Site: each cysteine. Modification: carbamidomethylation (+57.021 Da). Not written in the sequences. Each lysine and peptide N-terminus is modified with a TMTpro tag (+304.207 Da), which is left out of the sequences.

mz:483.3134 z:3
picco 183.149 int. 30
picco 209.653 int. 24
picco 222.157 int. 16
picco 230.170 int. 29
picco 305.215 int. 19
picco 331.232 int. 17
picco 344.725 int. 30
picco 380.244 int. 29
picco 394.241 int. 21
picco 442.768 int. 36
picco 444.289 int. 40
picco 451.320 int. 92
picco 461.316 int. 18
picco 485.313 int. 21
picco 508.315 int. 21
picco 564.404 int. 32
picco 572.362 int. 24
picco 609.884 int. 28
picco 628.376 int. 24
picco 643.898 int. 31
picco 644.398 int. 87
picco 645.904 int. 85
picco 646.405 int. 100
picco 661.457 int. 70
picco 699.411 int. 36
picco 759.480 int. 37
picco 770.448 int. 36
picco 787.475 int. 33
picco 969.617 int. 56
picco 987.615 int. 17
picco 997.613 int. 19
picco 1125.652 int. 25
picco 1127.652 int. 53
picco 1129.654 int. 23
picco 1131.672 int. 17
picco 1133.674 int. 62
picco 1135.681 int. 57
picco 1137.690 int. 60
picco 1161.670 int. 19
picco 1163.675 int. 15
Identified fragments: {"y1 +K": 451.320, "y2 +I": 564.404, "y3 +P": 661.457, "y3++": 331.232, "y7": 987.615, "b1 +R": 461.316, "b5": 787.475, "b5++": 394.241, "b6++ +P": 442.768, "b7 +I": 997.613, "b3-NH3": 628.376, "b4-NH3": 699.411, "b5-NH3": 770.448, "a5": 759.480, "a7": 969.617, "whole tag": 305.215}
Best hit: RPSAAPIK
Confidence: secure, 99%
Could also be: none close
Modified residues: only the fixed ones; Neutral mass: 1446.918 Da; Residues the ladder does not order: P2-A5

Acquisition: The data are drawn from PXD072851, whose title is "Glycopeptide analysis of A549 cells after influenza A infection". Cells lysed in strong lysis buffer, trypsin digestion, TMT labelling, glycopeptide enrichment with phenylboronic acid beads (glyco proteome), off-line pre-fractionation, nano-LC-MS/MS on Orbitrap (Q Exactive Plus / Exploris 480). Recorded for this sample: organism: Homo sapiens; influenza A virus; strain: A549; material: cells; fraction: F13. Cleaved with trypsin. Precursors were fragmented using HCD.